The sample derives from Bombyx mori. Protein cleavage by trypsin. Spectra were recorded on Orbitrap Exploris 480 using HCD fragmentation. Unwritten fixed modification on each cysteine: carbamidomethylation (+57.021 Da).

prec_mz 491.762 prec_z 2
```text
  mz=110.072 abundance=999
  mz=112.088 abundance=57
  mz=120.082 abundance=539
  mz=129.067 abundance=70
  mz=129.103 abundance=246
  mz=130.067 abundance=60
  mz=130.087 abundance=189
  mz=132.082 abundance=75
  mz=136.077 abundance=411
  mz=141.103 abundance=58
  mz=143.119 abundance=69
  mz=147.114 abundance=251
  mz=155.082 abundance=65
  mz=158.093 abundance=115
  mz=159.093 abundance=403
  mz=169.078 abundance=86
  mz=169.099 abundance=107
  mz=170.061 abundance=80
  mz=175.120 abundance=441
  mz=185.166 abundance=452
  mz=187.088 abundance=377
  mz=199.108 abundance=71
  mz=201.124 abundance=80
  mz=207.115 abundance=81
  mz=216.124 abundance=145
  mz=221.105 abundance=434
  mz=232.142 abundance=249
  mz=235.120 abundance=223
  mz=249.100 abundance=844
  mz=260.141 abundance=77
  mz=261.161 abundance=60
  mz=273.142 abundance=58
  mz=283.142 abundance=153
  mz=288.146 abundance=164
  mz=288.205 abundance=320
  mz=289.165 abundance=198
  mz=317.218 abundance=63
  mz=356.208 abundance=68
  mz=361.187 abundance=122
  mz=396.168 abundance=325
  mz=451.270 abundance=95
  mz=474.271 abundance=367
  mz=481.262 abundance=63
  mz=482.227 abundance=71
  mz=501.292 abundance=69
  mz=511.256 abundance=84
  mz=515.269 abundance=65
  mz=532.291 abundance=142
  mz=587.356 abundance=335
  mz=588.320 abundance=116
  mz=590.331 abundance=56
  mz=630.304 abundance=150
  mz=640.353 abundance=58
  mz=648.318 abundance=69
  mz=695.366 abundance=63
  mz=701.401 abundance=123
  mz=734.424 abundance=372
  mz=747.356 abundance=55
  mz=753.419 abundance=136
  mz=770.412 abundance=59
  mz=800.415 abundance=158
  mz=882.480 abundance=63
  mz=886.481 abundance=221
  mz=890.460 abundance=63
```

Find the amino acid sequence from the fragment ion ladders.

The neutral mass is 981.509 Da for the 2+ precursor at m/z 491.762.

From the C-terminus, the y series, with water plus one proton (19.018) as its origin:
y1 175.120: +156.102 = R
y2 232.142: +57.022 = G
y3 361.187: +129.045 = E
y4 474.271: +113.084 = L/I
y5 587.356: +113.085 = L/I
y6 734.424: +147.068 = F
MH+ - last y ion: 248.09 = a gap that could be M(+15.99) + T

b-ion ladder, read starting at the N-terminus, from a single proton (1.007):
b2 249.100: +248.093 = a gap that could be M(+15.99) + T
b3 396.168: +147.068 = F

Together the steps give (248.093 Da)FLLEGR, with each open stretch written as its mass. Any L could be I.

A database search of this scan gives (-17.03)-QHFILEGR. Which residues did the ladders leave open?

(-17.03)-QH accounts for the 248.093 gap (calc. 248.091).
The whole peptide comes to 981.503 Da, against 981.509 measured.

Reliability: 0.99
Fragment assignments:
y1 175.120
y2 232.142
y3 361.187
y4 474.271
y5 587.356
y6 734.424
b2 249.100
b3 396.168
y1-NH3 158.093
a2 221.105
internal FI 261.161
H immonium 110.072
R-NH3 immonium 112.088
F immonium 120.082